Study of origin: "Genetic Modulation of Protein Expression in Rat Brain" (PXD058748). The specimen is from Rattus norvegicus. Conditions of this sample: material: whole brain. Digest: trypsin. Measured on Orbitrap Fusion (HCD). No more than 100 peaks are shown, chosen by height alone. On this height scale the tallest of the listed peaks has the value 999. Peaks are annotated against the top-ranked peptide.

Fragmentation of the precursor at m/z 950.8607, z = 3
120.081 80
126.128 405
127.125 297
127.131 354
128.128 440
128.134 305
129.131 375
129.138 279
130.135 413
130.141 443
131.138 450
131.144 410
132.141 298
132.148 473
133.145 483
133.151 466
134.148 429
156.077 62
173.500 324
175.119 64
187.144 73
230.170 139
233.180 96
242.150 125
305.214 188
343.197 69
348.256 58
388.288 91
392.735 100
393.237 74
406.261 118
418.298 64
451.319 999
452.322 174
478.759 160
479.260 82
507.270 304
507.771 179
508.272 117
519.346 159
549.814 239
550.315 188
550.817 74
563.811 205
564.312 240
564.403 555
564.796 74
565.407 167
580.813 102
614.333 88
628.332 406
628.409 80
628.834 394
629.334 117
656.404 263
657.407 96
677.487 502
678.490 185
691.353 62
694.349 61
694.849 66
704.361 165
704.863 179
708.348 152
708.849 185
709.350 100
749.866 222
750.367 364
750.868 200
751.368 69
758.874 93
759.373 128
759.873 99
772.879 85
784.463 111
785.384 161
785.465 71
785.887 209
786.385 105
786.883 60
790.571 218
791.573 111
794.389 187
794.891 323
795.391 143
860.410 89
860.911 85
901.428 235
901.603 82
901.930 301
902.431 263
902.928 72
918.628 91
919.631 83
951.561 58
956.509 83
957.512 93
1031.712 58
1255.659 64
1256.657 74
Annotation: 451.319 is y1 +K[+304.2071], 564.403 is y2 +L, 677.487 is y3 +L, 790.571 is y4 +I, 918.628 is y5 +Q, 1031.712 is y6 +I, 406.261 is b1 +[+304.2071]-T, 519.346 is b2 +L, 656.404 is b3 +H, 784.463 is b4 +Q, 392.735 is b4^2+, 956.509 is b6 +GD, 478.759 is b6^2+, 507.270 is b7^2+ +G, 563.811 is b8^2+ +L, 1255.659 is b9 +E, 628.332 is b9^2+, 708.348 is b10^2+ +C[+57.0215], 758.874 is b11^2+ +T, 794.389 is b12^2+ +A, 901.603 is y5-NH3, 749.866 is b11-H2O^2+, 785.384 is b12-H2O^2+, 901.428 is b14-H2O^2+, 628.409 is a3, 242.150 is IQ internal, 343.197 is TIQ internal, 305.214 is whole tag, 126.128 is tag reporter, 127.125 is tag reporter, 127.131 is tag reporter, 128.128 is tag reporter, 128.134 is tag reporter, 129.131 is tag reporter, 129.138 is tag reporter, 130.135 is tag reporter, 130.141 is tag reporter, 131.138 is tag reporter, 131.144 is tag reporter, 132.141 is tag reporter, 132.148 is tag reporter, 133.145 is tag reporter, 133.151 is tag reporter, 134.148 is tag reporter, 393.237 is b4^2+ M+1, 452.322 is y1 M+1, 479.260 is b6^2+ M+1, 507.771 is b7^2+ M+1, 508.272 is b7^2+ M+2, 564.312 is b8^2+ M+1, 565.407 is y2 M+1, 628.834 is b9^2+ M+1, 629.334 is b9^2+ M+2, 657.407 is b3 M+1, 678.490 is y3 M+1, 708.849 is b10^2+ M+1, 709.350 is b10^2+ M+2, 750.367 is b11-H2O^2+ M+1, 750.868 is b11-H2O^2+ M+2, 751.368 is b11-H2O^2+ M+3, 759.373 is b11^2+ M+1, 759.873 is b11^2+ M+2, 785.465 is b4 M+1, 785.887 is b12-H2O^2+ M+1, 786.385 is b12-H2O^2+ M+2, 786.883 is b12-H2O^2+ M+3, 791.573 is y4 M+1, 794.891 is b12^2+ M+1, 795.391 is b12^2+ M+2, 901.930 is b14-H2O^2+ M+1, 902.431 is b14-H2O^2+ M+2, 902.928 is b14-H2O^2+ M+3, 919.631 is y5 M+1, 957.512 is b6 M+1, 1256.657 is b9 M+1
Possible identities: {"[+304.2071]-TLHQGDGLEC[+57.0215]TAMTIQILLK[+304.2071]": "99%"}
Error: -1.3 ppm
Bond coverage: 17 of 19
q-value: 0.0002
Precursor neutral mass: 2849.560 Da